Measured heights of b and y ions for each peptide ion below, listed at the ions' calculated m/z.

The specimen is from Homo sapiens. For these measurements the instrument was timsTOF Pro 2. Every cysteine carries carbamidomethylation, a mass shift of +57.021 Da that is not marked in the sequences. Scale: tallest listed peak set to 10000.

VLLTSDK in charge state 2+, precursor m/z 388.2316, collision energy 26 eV
(213.160,1652) [b2+]
(262.140,2837) [y2+]
(349.172,9419) [y3+]
(450.219,2791) [y4+]
(563.304,10000) [y5+]
(676.388,3535) [y6+]

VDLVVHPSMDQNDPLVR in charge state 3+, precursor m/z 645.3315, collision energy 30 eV
(215.103,3933) [b2+]
(242.666,4199) [y4++]
(274.187,1666) [y2+]
(328.187,6802) [b3+]
(387.271,5400) [y3+]
(421.230,3333) [y7++]
(424.237,3333) [b8++]
(427.255,2534) [b4+]
(484.324,10000) [y4+]
(526.324,1400) [b5+]
(547.271,2600) [b10++]
(599.351,2333) [y5+]
(611.300,3000) [b11++]
(636.306,5732) [y11++]
(663.382,2534) [b6+]
(668.322,3799) [b12++]
(704.836,2600) [y12++]
(713.394,2932) [y6+]
(725.835,3667) [b13++]
(754.370,4268) [y13++]
(803.904,7065) [y14++]
(841.453,667) [y7+]
(860.446,7798) [y15++]
(880.438,667) [b16++]
(917.959,3533) [y16++]
(956.480,2333) [y8+]
(978.508,667) [b9+]

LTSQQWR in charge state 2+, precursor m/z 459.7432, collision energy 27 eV
(361.198,705) [y2+]
(430.230,906) [b4+]
(489.257,2366) [y3+]
(617.315,1560) [y4+]
(704.347,10000) [y5+]
(744.367,168) [b6+]
(805.395,6426) [y6+]

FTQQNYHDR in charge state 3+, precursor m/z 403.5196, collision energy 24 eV
(214.106,1624) [y3++]
(290.146,3506) [y2+]
(295.638,3311) [y4++]
(352.659,5586) [y5++]
(377.182,3052) [b3+]
(416.688,3376) [y6++]
(427.205,9609) [y3+]
(480.718,3896) [y7++]
(531.242,10000) [y8++]
(590.268,4285) [y4+]
(619.283,2208) [b5+]
(704.311,7080) [y5+]
(832.370,8052) [y6+]
(960.428,714) [y7+]

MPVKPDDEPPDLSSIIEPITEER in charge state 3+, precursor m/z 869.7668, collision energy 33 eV
(328.169,1190) [b3+]
(372.698,6191) [y6++]
(456.264,1310) [b4+]
(505.237,7500) [b9++]
(534.252,5000) [y4+]
(550.303,2500) [y9++]
(593.819,3928) [y10++]
(611.276,7617) [b11++]
(637.335,8569) [y11++]
(667.818,7383) [b12++]
(668.344,4761) [b6+]
(693.877,6787) [y12++]
(711.334,10000) [b13++]
(744.389,9165) [y6+]
(754.851,4761) [b14++]
(783.371,3928) [b7+]
(811.393,7979) [b15++]
(848.444,5479) [y15++]
(867.935,5835) [b16++]
(873.431,7383) [y7+]
(912.413,4524) [b8+]
(932.456,4404) [b17++]
(986.515,5356) [y8+]
(1099.599,2976) [y9+]
(1186.631,4644) [y10+]
(1238.626,3809) [y22++]

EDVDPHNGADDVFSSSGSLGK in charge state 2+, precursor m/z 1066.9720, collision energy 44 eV
(459.172,6113) [b4+]
(461.272,10000) [y5+]
(635.336,6113) [y7+]
(693.284,3057) [b6+]
(807.327,3611) [b7+]
(869.436,2778) [y9+]
(968.505,8335) [y10+]

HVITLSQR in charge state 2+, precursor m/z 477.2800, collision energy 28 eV
(237.135,3447) [b2+]
(350.219,2118) [b3+]
(390.210,1379) [y3+]
(451.266,3203) [b4+]
(503.294,2020) [y4+]
(564.350,2266) [b5+]
(604.341,4580) [y5+]
(717.425,10000) [y6+]
(779.441,493) [b7+]
(816.494,4482) [y7+]